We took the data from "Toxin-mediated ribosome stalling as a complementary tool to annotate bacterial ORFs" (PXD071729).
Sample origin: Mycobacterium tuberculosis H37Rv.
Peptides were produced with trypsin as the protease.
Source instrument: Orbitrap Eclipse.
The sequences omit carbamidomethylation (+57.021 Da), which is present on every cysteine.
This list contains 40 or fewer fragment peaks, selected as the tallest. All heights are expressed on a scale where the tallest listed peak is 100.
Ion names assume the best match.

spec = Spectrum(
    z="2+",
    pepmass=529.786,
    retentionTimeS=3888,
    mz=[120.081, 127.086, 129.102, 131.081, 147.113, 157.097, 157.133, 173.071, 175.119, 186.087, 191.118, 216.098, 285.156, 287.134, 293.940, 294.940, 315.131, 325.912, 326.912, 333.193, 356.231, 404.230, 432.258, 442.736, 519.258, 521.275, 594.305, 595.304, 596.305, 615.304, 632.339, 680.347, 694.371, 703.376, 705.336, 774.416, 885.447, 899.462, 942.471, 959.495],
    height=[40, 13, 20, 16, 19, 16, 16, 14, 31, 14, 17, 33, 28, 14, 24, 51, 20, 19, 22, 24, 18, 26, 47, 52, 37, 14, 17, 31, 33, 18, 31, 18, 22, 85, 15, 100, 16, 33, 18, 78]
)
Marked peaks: y1+ (147.113) | y2+ (333.193) | y3+ (404.230) | y4+ (519.258) | y5+ (632.339) | y6+ (703.376) | y7+ (774.416) | y9+ (959.495) | b2+ (157.097) | b3+ (285.156) | y8-NH3+ (885.447) | y8-H2O++ (442.736) | y9-NH3+ (942.471) | a2+ (129.102) | p-NH3++ (521.275) | GQ internal (186.087)
Sequences that fit:
- VGQAALDAWK	almost certain
Molecular formula: C48H75N13O14
Calculated monoisotopic mass: 1057.5556 Da
Bond coverage: 9 of 9
Protein's organism: Mycobacterium tuberculosis
Observed mass: 1057.557 Da
Order taken from the database: none